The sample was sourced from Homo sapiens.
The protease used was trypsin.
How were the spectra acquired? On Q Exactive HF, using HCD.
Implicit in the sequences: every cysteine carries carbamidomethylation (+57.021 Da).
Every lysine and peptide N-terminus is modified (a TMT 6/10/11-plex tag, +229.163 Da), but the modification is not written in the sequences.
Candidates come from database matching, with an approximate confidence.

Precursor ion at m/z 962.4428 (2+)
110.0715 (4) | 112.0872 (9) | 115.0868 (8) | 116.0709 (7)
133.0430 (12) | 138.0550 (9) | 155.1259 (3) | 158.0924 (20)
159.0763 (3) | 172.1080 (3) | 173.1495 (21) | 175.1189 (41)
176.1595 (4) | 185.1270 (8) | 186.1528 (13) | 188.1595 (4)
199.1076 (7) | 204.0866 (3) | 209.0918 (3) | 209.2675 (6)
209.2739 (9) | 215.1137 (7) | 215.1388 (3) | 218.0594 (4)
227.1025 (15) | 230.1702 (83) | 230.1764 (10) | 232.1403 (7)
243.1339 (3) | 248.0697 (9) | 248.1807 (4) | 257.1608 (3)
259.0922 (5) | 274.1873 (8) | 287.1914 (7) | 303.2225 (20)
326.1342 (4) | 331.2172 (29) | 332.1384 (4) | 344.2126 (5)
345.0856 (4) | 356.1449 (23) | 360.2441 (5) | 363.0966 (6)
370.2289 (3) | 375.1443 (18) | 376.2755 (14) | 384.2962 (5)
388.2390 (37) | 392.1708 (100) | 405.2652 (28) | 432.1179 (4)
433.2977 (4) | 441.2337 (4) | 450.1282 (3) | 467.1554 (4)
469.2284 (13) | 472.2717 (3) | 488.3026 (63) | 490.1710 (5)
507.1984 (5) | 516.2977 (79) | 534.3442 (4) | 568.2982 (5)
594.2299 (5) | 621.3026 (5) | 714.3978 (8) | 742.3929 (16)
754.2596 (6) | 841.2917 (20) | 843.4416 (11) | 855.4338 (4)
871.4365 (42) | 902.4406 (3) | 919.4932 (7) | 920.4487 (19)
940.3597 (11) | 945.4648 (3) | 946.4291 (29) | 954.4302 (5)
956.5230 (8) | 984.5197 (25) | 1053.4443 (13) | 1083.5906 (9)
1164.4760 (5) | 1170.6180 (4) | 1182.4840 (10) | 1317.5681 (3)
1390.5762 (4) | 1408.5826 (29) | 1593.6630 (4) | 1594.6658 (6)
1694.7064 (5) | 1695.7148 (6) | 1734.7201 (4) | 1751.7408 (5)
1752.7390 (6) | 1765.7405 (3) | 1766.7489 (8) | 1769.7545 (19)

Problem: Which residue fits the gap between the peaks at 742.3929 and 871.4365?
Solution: Spacing 129.0436 -> glutamate (E), residue mass 129.0426.

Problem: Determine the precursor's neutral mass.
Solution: 1922.871 Da; that is (m/z − 1.00728) times 2.

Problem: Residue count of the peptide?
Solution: Number of residues: 15.

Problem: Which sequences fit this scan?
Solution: {"TGQPEELVSCSDCGR": "almost certain, 99%"}

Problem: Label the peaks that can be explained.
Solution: 112.0872 -> R-NH3 immonium, 133.0430 -> C(cam) immonium, 158.0924 -> y1-NH3, 175.1189 -> y1, 199.1076 -> int(PE-CO), 209.0918 -> int(PE-H2O), 215.1137 -> y2-NH3, 215.1388 -> int(EL-CO), 218.0594 -> int(CG), 227.1025 -> int(PE), 230.1702 -> tag ion, 232.1403 -> y2, 243.1339 -> int(EL), 248.0697 -> int(SC), 259.0922 -> int(EE), 303.2225 -> a1, 331.2172 -> b1, 345.0856 -> int(CSD-H2O), 356.1449 -> int(PEE), 360.2441 -> a2, 363.0966 -> int(CSD), 370.2289 -> b2-H2O, 375.1443 -> y3-NH3, 388.2390 -> b2, 392.1708 -> y3, 450.1282 -> int(SCSD), 469.2284 -> int(PEEL), 488.3026 -> a3, 490.1710 -> y4-NH3, 507.1984 -> y4, 516.2977 -> b3, 568.2982 -> int(PEELV), 594.2299 -> y5, 714.3978 -> a5, 742.3929 -> b5, 754.2596 -> y6, 841.2917 -> y7, 843.4416 -> a6, 871.4365 -> b6, 940.3597 -> y8, 956.5230 -> a7, 984.5197 -> b7, 1053.4443 -> y9, 1083.5906 -> b8, 1164.4760 -> y10-H2O, 1170.6180 -> b9, 1182.4840 -> y10, 1390.5762 -> y12-H2O, 1408.5826 -> y12, 1593.6630 -> y14, 1594.6658 -> y14 M+1

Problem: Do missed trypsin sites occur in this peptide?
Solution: No.